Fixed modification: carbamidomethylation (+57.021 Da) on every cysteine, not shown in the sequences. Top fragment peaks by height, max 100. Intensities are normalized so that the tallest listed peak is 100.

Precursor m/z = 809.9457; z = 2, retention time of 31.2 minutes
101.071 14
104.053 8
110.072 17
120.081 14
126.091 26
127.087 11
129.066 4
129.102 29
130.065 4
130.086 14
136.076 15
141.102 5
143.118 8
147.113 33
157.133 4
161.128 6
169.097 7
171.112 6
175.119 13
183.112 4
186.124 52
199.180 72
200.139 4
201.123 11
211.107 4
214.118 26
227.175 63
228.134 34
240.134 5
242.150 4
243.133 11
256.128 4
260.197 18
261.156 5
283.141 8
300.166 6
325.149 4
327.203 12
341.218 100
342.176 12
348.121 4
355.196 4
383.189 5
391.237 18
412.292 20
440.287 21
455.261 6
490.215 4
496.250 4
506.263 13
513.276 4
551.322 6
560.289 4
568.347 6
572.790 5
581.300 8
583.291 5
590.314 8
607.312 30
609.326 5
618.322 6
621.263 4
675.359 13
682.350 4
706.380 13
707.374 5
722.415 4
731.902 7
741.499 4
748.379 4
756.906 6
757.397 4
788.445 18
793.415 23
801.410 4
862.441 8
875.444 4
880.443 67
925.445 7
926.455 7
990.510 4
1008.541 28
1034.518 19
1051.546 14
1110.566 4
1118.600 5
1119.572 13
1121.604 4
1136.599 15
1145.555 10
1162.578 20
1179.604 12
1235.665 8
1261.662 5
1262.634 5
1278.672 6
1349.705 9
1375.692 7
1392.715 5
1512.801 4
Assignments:
* 101.07 = immonium Q
* 104.05 = immonium M
* 129.10 = y1-H2O
* 130.09 = y1-NH3
* 147.11 = y1
* 183.11 = int. VT-H2O
* 186.12 = int. NV-CO
* 199.18 = a2
* 200.14 = int. LN-CO
* 201.12 = int. VT
* 214.12 = int. NV
* 227.18 = b2
* 228.13 = int. LN
* 260.20 = y2
* 300.17 = int. QK[Carbamyl]
* 327.20 = int. LNV
* 341.22 = b3
* 342.18 = int. NVQ
* 348.12 = int. TDM
* 391.24 = y3
* 412.29 = a4
* 440.29 = b4
* 455.26 = int. LNVQ
* 506.26 = y4
* 513.28 = int. NVQK[Carbamyl]
* 551.32 = b5-NH3
* 568.35 = b5
* 581.30 = y10-H2O^2
* 607.31 = y5
* 706.38 = y6
* 722.42 = b6-NH3
* 793.42 = y7
* 862.44 = y8-H2O
* 880.44 = y8
* 1034.52 = y9-NH3
* 1051.55 = y9
* 1162.58 = y10-NH3
* 1179.60 = y10
* 1278.67 = y11
* 1375.69 = y12-NH3
* 1392.72 = y12
First choice: ILNVQK[Carbamyl]SSVTDMLK
Reliability: 90%
Chemical formula: C69H123N19O23S
Calculated monoisotopic mass: 1617.8760 Da
Backbone bonds with an ion: 12 of 13
Observed mass: 1617.877 Da

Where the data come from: Sampled organism(s): Streptomyces coelicolor. The digest was prepared with trypsin. Instrument = Q Exactive HF-X; fragmentation = HCD.